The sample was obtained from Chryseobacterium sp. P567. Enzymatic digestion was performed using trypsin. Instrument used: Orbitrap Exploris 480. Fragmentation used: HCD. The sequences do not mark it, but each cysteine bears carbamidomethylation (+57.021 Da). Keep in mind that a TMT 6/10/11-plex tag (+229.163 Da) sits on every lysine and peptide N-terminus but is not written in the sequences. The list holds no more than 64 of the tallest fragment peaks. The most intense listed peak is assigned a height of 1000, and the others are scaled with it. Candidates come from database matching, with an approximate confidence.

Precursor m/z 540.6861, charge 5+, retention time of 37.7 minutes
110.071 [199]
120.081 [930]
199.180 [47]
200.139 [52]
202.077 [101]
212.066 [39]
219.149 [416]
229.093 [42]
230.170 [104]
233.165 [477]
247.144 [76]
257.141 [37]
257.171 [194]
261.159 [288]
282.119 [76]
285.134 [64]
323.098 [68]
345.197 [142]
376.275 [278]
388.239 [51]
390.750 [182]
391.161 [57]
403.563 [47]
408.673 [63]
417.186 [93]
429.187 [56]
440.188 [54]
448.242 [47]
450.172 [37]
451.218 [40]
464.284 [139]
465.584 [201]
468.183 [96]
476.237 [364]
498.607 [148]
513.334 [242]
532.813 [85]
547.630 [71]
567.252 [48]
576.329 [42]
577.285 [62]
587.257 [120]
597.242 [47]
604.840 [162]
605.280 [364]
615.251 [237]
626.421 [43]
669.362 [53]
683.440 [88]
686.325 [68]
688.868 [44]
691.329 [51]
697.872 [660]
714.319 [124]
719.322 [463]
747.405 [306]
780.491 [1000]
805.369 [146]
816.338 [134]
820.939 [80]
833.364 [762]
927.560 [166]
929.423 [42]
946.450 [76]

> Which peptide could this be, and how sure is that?
DMENNILFVGEGSHFPGLHK
Match confidence: almost certain, 99%

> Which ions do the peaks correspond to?
ion	m/z
immonium H	110.071
immonium F	120.081
internal FV-CO	219.149
internal NN	229.093
intact tag	230.170
internal LF-CO	233.165
internal FV	247.144
internal HF-CO	257.141
y2^2+	257.171
internal LF	261.159
internal GSH	282.119
internal HF	285.134
b1	345.197
y1	376.275
y5^2+	390.750
y9^3+	403.563
internal GSHF	429.187
a2	448.242
y6^2+	464.284
y11^3+	465.584
b2	476.237
y12^3+	498.607
y2	513.334
y7^2+	532.813
y13^3+	547.630
y8^2+	576.329
a3	577.285
y9^2+	604.840
b3	605.280
y3	626.421
y10^2+	669.362
y4	683.440
y11-H2O^2+	688.868
a4	691.329
y11^2+	697.872
b4	719.322
y12^2+	747.405
y5	780.491
a5	805.369
b5-NH3	816.338
y13^2+	820.939
b5	833.364
y6	927.560
b6-NH3	929.423
b6	946.450

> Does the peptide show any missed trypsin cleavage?
No, none.

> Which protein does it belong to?
tRNA-specific 2-thiouridylase MnmA (mnmA, A0A411DS23, Chryseobacterium indologenes), residues 295 to 314.

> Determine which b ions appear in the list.
b1, b2, b3, b4, b5 and b6.